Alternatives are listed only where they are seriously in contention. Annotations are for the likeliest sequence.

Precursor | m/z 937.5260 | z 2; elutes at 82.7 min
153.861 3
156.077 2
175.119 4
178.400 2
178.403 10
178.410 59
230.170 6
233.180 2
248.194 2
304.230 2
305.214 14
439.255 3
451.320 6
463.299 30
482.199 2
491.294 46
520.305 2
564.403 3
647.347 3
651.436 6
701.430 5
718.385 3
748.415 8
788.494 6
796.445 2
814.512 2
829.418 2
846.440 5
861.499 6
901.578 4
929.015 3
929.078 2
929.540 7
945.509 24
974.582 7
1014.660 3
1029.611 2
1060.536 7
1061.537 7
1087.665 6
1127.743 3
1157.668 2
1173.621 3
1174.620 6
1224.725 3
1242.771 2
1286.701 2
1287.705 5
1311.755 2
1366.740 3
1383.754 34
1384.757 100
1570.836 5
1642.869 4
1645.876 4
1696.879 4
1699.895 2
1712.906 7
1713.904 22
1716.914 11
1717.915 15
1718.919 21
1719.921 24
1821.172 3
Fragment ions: y1 = 175.119; whole tag = 305.214; int(PLLD) = 439.255; a1 = 463.299; b1 = 491.294; y6 = 647.347; b3 = 701.430; y7 = 718.385; b4 = 814.512; y8-17 = 829.418; y8 = 846.440; p-17^2 = 929.015; b5 = 929.540; y9 = 945.509; y10 = 1060.536; y10 M+1 = 1061.537; y11 = 1173.621; y12 = 1286.701; y13-17 = 1366.740; y13 = 1383.754
Peptide matches:
1) [+304.2071]-WPLLDVQAGSLQSR, almost certain
Monoisotopic mass: 1873.0382 Da
Error: -0.4 ppm
Intensity explained: 34%
Bond coverage: 9 of 13
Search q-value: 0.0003
Protein match: Transcription factor 7-like 2 (TCF7L2, Q9NQB0)
Organism: Homo sapiens
Stretches of unproven order: G9-S13

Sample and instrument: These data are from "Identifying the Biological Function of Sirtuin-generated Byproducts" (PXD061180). The sample derives from Homo sapiens. Sample conditions: strain: HCT116; material: cell lysate; extract: soluble fraction after 48-58 °C heat gradient; multiplexed treatments: water control, O-acetyl-ADP-ribose, ADP-ribose, nicotinamide, NAD, AMP (1 mM each). Cleaved with trypsin. Data were collected with HCD fragmentation on Orbitrap Fusion Lumos.